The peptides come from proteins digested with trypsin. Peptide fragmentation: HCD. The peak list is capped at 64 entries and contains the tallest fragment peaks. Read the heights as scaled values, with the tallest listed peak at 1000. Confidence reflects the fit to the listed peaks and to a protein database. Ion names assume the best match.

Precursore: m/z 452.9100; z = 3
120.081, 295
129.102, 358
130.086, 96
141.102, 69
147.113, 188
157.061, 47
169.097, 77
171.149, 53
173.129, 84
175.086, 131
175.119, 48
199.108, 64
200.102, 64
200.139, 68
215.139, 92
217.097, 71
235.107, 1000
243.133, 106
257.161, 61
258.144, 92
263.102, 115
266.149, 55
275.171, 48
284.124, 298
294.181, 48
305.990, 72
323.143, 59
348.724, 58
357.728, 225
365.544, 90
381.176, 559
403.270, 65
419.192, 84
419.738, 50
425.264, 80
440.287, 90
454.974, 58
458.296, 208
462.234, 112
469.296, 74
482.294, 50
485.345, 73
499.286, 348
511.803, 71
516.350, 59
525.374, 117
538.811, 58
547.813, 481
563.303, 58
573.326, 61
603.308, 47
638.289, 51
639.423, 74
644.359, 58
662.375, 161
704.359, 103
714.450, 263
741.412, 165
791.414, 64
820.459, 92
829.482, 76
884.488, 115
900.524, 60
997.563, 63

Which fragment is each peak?
147.113: y1+ +K
275.171: y2+ +Q
403.270: y3+ +K
516.350: y4+ +I
714.450: y6+ +PT
357.728: y6++
829.482: y7+ +D
997.563: y9+ +PA
499.286: y9++
547.813: y10++ +P
365.544: y10+++
263.102: b2+ +DF
129.102: y1-H2O+
130.086: y1-NH3+
257.161: y2-H2O+
258.144: y2-NH3+
348.724: y6-H2O++
538.811: y10-H2O++
235.107: a2+
141.102: int PA-CO
169.097: int PA
199.108: int PT
215.139: int TI
266.149: int PPA
284.124: int PAD
381.176: int PPAD
440.287: int PTIK
120.081: Imm-F

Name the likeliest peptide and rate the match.
DFPPADPTIKQK - 0.99